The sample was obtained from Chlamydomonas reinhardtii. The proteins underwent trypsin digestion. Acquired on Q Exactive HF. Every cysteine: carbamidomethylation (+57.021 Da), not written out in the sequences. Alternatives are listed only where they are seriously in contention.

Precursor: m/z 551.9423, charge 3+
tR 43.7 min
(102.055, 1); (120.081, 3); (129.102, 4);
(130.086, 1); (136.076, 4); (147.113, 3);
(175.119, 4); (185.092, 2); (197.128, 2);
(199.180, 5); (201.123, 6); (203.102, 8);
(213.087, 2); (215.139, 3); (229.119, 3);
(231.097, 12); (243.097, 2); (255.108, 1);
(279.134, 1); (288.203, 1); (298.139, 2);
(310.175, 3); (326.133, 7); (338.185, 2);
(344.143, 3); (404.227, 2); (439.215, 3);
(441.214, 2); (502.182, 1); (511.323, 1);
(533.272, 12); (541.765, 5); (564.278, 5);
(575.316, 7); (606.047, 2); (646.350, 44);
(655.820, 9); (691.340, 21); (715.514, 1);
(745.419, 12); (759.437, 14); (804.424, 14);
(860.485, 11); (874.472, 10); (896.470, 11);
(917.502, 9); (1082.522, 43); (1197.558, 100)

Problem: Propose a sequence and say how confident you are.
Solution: TEIIDGEALRDMYK
Confidence in the match: firm, 99%

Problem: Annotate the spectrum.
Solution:
102.055 → Imm-E
129.102 → y1-H2O
130.086 → y1-NH3
136.076 → Imm-Y
147.113 → y1
201.123 → ID-CO internal
203.102 → a2
213.087 → b2-H2O
229.119 → ID internal
231.097 → b2
310.175 → y2
441.214 → y3
541.765 → y9++
655.820 → y11++
896.470 → y7
1082.522 → y9
1197.558 → y10

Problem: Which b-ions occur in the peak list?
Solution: b2.

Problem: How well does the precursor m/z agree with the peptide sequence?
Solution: From the calculated m/z, 551.9433, an error of -1.8 ppm follows.

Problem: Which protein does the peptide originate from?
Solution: Phosphoglycerate dehydrogenase (CHLRE_07g344400v5, A0A2K3DKV5), residues 325 to 338.

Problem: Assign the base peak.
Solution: The m/z 1197.558 peak is y10, meaning the last 10 residues (DGEALRDMYK), charge 1+.